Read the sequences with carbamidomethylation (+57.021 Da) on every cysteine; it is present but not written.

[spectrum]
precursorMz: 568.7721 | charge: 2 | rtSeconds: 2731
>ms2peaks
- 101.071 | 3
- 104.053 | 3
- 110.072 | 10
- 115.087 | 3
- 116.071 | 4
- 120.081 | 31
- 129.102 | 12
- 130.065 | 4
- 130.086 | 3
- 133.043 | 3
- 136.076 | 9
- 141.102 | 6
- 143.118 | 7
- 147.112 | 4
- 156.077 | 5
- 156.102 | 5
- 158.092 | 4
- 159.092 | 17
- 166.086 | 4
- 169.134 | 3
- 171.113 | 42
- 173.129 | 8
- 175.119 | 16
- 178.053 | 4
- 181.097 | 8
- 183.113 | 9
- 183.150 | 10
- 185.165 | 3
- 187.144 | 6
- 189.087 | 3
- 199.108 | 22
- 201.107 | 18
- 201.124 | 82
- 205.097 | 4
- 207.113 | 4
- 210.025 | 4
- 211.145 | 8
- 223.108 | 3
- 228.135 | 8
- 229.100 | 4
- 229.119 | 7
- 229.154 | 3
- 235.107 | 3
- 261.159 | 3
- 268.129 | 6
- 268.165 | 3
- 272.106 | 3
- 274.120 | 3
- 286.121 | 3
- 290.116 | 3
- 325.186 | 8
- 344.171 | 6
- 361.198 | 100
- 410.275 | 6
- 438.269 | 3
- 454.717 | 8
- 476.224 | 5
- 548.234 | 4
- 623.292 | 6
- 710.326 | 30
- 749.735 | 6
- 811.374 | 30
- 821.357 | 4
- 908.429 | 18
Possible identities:
- DLPTSFDWR (0.99)
Monoisotopic mass: 1135.5298 Da
Intensity explained: 68%
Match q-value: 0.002
Neutral mass: 1135.530 Da
Order not shown by the fragments: D1-L2
Fragment assignments: 175.119 (y1 +R) | 361.198 (y2 +W) | 476.224 (y3 +D) | 623.292 (y4 +F) | 710.326 (y5 +S) | 811.374 (y6 +T) | 908.429 (y7 +P) | 454.717 (y7^2) | 229.119 (b2 +DL) | 158.092 (y1-NH3) | 344.171 (y2-NH3) | 201.124 (a2) | 171.113 (PT-CO internal) | 181.097 (PT-H2O internal) | 183.150 (LP-CO internal) | 189.087 (TS internal) | 199.108 (PT internal) | 207.113 (SF-CO internal) | 211.145 (LP internal) | 235.107 (SF internal) | 548.234 (PTSFD internal) | 120.081 (imm(F)) | 159.092 (imm(W))

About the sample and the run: Sample organism: Macrostomum lignano. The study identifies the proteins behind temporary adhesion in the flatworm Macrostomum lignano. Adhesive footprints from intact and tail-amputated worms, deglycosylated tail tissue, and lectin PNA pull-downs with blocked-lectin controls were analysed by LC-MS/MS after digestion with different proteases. Sample details: strain: DV1. The digestion used trypsin. Mass spectrometer Q Exactive, fragmentation HCD.